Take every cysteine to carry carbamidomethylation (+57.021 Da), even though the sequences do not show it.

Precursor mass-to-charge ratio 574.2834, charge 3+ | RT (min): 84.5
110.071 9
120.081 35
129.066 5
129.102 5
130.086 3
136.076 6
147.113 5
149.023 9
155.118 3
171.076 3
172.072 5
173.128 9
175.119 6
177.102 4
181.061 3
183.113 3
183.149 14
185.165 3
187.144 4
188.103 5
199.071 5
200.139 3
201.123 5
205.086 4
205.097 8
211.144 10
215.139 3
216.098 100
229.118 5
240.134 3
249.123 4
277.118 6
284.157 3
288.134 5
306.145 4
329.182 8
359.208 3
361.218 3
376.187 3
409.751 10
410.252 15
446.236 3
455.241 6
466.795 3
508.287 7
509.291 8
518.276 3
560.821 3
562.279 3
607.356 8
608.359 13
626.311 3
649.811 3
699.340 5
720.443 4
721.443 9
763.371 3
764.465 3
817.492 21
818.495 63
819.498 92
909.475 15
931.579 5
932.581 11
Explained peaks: {"y1": 147.113, "y4": 562.279, "y5": 699.340, "y7": 909.475, "y7++": 455.241, "b2": 205.097, "b3": 306.145, "y1-H2O": 129.102, "y1-NH3": 130.086, "y10-H2O++": 649.811, "b3-H2O": 288.134, "a2": 177.102, "imm H": 110.071, "imm F": 120.081}
Rank 1: FGTVEFMPIHFMHK (prob. 0.90)
Modifications: none
Chemical formula: C82H117N19O18S2
Calculated monoisotopic mass: 1719.8265 Da
Bonds covered: 6 of 13
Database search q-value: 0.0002
Protein: alpha,alpha-trehalose-phosphate synthase (UDP-forming) (A0A0F7SU38)
Neutral mass: 1719.828 Da
Order not fixed by the main ion series: F1-G2, V4-M7, P8-I9, F11-H13
Another precursor seems to contribute: TNLPIVFSVR/2 at m/z 573.34, with y1 175.119, b2 216.098, b3 329.182, y3 361.218, y4 508.287, y5 607.356, y6 720.443, y7 817.492

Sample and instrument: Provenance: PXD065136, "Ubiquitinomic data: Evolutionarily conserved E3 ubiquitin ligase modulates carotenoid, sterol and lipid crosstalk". Taxonomy: Phaffia rhodozyma. Enzyme: trypsin. Instrument: Q Exactive HF-X (fragmentation by HCD).